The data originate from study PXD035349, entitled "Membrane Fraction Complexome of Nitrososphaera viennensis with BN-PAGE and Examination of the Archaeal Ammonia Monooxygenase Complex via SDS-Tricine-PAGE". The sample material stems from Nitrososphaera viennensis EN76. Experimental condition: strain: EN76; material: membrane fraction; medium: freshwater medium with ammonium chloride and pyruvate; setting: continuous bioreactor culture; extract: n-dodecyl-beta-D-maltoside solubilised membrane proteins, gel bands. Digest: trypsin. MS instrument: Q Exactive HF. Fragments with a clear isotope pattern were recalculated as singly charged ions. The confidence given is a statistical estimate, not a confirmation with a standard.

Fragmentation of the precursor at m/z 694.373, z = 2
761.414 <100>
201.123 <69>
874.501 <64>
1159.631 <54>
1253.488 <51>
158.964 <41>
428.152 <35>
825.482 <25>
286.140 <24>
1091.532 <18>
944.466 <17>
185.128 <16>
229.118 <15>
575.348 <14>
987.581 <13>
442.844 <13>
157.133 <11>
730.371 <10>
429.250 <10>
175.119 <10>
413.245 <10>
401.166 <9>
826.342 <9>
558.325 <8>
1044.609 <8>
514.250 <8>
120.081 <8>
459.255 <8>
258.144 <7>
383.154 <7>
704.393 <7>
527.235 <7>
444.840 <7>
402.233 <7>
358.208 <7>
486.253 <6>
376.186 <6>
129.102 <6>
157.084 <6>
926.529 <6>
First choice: DIN[Deamidated]GLLGETVTVR
Posterior probability: 99%
Mods: deamidation on N3 | Calculated monoisotopic mass: 1386.7355 Da | Cleavages seen: 8 of 12 | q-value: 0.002 | Neutral mass: 1386.731 Da
Fragment matches: 761.414 [y(7)], 201.123 [a(2)], 874.501 [y(8)], 1159.631 [y(11)], 286.140 [int IN[Deamidated]G], 229.118 [b(2)], 575.348 [y(5)], 987.581 [y(9)], 175.119 [y(1)], 401.166 [b(4)], 558.325 [y(5)-17], 1044.609 [y(10)], 514.250 [b(5)], 383.154 [b(4)-18], 704.393 [y(6)], 358.208 [y(3)-17], 486.253 [a(5)]